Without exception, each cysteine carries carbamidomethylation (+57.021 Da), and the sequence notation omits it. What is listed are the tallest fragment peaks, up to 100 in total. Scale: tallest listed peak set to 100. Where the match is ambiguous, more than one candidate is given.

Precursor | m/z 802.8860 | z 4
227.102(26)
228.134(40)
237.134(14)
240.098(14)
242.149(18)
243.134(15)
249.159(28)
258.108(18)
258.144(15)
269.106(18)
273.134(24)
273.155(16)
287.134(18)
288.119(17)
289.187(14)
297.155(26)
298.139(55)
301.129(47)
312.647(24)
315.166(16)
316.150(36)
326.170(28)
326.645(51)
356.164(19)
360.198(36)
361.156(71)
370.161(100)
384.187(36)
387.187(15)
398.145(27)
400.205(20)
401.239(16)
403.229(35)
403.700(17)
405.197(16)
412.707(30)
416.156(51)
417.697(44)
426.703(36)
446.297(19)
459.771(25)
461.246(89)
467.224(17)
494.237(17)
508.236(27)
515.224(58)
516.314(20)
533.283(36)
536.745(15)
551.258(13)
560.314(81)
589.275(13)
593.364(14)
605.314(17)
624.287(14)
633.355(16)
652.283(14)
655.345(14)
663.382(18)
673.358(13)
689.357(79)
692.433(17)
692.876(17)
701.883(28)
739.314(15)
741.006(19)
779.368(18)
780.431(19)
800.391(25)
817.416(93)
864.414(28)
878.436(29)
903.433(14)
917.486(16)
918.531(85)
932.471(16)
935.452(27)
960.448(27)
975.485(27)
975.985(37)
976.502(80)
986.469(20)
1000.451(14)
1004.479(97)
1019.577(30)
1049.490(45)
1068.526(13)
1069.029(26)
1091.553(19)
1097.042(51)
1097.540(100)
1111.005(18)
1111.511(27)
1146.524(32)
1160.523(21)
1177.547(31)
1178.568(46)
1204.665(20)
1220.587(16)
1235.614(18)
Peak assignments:
360.198,y3 +GQR
461.246,y4 +T
560.314,y5 +V
689.357,y6 +E
817.416,y7 +Q
975.485,y17 2+
1068.526,y18 2+ +W
1097.042,y19 2+ +G
1178.568,y20 2+ +Y
301.129,b2 +HY
416.156,b3 +D
515.224,b4 +V
652.283,b5 +H
326.645,b5 2+
739.314,b6 +S
370.161,b6 2+
426.703,b7 2+ +L
508.236,b8 2+ +Y
536.745,b9 2+ +G
1111.005,b18 2+
741.006,b18 3+
1146.524,b19 2+ +A
800.391,y7-NH3
400.205,y7-H2O 2+
398.145,b3-H2O
361.156,b6-H2O 2+
417.697,b7-H2O 2+
273.134,a2
624.287,a5
258.144,internal VTG
287.134,internal TGQ
387.187,internal EVTG
975.985,y17 2+ 13C
1069.029,y18 2+ 13C
1097.540,y19 2+ 13C
1111.511,b18 2+ 13C
Candidate peptides:
1. HYDVHSLYGWSQTRPTYEAVQEVTGQR with an M+1 precursor, fairly confident
Calculated mass: 3206.5170 Da; Intensity explained: 48%; Backbone bonds with an ion: 16 of 26; Measured neutral mass: 3207.515 Da (M+1 peak)

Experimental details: Proteolytic enzyme: trypsin. Mass spectrometer Q Exactive, fragmentation HCD.